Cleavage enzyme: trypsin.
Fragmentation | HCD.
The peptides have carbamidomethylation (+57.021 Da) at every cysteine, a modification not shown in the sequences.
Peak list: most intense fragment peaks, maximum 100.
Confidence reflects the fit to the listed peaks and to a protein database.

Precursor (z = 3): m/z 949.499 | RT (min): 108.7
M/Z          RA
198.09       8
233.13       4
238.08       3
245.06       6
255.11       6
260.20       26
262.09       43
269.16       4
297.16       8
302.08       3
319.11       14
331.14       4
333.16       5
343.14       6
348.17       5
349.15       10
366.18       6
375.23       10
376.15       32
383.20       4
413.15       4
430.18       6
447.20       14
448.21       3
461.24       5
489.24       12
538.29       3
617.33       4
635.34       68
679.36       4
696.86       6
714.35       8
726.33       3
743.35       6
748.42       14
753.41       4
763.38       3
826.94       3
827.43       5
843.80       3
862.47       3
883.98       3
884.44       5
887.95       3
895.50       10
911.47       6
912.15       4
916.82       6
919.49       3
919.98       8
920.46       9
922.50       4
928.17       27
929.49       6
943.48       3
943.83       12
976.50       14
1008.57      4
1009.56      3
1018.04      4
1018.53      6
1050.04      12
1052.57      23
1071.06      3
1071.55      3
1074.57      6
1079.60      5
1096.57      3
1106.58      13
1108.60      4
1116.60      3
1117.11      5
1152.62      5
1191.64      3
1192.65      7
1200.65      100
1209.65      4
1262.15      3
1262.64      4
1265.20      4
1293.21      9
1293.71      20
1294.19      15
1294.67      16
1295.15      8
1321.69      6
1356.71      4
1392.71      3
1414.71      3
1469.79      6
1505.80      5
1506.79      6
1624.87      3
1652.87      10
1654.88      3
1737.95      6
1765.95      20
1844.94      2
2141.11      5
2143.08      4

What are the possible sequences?
NM[Oxidation]GKPAQPALSREELEALFLPYDLK, probability 99%

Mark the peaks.
260.20 [y2], 375.23 [y3], 538.29 [y4], 635.34 [y5], 748.42 [y6], 895.50 [y7], 1008.57 [y8], 1079.60 [y9], 1052.57 [y18^2+], 1116.60 [y19^2+], 1200.65 [y21^2+], 1293.21 [y23^2+], 862.47 [y23^3+], 262.09 [b2], 319.11 [b3], 447.20 [b4], 743.35 [b7], 763.38 [b14^2+], 884.44 [b16^2+], 976.50 [b18^2+], 1050.04 [b19^2+], 1106.58 [b20^2+], 617.33 [y5-H2O], 1191.64 [y10-NH3], 198.09 [b2-CH4SO], 245.06 [b2-NH3], 255.11 [b3-CH4SO], 302.08 [b3-NH3], 383.20 [b4-CH4SO], 430.18 [b4-NH3], 679.36 [b7-CH4SO], 726.33 [b7-NH3], 928.17 [parent-CH4SO^3+], 943.48 [parent-H2O^3+], 943.83 [parent-NH3^3+], 297.16 [int(PAQ)], 333.16 [int(M[Oxidation]GK)], 376.15 [int(PYD)], 461.24 [int(EALF)], 489.24 [int(LPYD)], 1117.11 [y19^2+ isotope], 1293.71 [y23^2+ isotope]